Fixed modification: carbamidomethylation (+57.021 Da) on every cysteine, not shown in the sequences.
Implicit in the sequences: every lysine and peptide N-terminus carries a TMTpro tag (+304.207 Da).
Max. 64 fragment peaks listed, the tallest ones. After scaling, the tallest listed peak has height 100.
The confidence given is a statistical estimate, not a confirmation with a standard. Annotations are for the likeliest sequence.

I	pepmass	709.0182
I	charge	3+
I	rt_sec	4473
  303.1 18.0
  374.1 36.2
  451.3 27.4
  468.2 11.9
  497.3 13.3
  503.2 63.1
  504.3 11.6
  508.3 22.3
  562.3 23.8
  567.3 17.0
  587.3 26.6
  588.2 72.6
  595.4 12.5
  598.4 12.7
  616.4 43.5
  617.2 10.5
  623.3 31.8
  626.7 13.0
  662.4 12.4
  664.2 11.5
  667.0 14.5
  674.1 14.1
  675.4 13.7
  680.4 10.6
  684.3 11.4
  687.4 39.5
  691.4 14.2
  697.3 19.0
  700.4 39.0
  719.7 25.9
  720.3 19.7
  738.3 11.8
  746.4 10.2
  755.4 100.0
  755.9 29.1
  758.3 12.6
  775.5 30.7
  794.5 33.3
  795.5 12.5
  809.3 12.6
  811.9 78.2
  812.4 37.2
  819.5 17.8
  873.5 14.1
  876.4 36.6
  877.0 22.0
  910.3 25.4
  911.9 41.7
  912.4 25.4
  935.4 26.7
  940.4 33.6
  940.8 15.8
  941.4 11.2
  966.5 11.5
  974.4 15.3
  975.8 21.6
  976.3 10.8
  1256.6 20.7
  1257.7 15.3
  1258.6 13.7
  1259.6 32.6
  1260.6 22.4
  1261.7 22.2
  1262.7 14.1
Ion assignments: y3 303.1; y4 374.1; y5 503.2; y5 iso1 504.3; y6-H2O 598.4; y6 616.4; b8 2+ 626.7; b3 662.4; b9 2+ 684.3; y7 687.4; b10 2+ 719.7; b11-H2O 2+ 746.4; b11 2+ 755.4; y8 758.3; b4 775.5; b12 2+ 811.9; y9 873.5; b13 2+ 876.4; b14 2+ 911.9; b5 935.4; b15 2+ 940.4; y10 974.4; b16 2+ 975.8
Best candidate: IDEICSETDAAIEAGAR (confidence 99%)
Formula: C81[13C]7H146N22[15N]2O34S; Calculated monoisotopic mass: 2124.0330 Da; Precursor error: -0.1 ppm; Cleavages seen: 13 of 16; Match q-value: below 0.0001; Protein: Glutamate synthase [NADPH] large chain (KY5_2001c, A0A291Q5M9); Residues: 607-623; Protein's organism: Streptomyces formicae; Measured neutral mass: 2124.033 Da

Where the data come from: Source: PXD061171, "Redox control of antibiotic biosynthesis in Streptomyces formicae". The sample under study is from Streptomyces formicae. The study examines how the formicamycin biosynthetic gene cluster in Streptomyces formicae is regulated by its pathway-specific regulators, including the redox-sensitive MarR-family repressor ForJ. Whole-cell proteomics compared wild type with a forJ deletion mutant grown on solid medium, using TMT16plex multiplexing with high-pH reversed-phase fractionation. Protein cleavage by trypsin. Tandem mass spectra were obtained on Orbitrap Eclipse by means of CID fragmentation. Fragment masses are of low resolution, good to about 0.5 m/z.